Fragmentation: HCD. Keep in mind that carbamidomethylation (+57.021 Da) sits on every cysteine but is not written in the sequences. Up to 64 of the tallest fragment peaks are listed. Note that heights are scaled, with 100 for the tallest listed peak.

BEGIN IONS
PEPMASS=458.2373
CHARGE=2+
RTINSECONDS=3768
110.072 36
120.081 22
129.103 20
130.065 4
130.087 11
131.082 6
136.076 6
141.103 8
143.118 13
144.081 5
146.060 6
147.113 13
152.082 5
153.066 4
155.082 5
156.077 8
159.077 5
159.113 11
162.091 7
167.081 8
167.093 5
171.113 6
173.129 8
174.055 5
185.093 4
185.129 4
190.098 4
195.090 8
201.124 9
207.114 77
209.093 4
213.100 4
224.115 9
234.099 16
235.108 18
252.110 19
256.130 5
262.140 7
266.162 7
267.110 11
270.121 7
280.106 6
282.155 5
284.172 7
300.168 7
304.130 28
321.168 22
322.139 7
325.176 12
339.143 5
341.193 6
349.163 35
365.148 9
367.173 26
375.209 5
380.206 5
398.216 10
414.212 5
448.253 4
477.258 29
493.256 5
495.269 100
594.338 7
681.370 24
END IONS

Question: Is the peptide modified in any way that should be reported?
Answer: No reportable modification.

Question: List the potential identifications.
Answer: SFSVPGGHK
Est. probability: 0.99

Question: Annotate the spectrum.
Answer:
147.113  y(1)+ +K
284.172  y(2)+ +H
341.193  y(3)+ +G
398.216  y(4)+ +G
495.269  y(5)+ +P
594.338  y(6)+ +V
681.370  y(7)+ +S
235.108  b(2)+ +SF
322.139  b(3)+ +S
129.103  y(1)-H2O+
130.087  y(1)-NH3+
266.162  y(2)-H2O+
380.206  y(4)-H2O+
304.130  b(3)-H2O+
207.114  a(2)+
155.082  internal PG
167.093  internal GH-CO
195.090  internal GH
252.110  internal GGH
349.163  internal PGGH
110.072  imm H
120.081  imm F

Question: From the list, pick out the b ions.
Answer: b2 and b3.

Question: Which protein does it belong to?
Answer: Guanylate-binding protein 6 (GBP6, Q6ZN66), residues 425 to 433.

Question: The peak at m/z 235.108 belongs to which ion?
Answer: m/z 235.108 is identified as b(2)+, representing the first 2 residues (SF), charge 1+.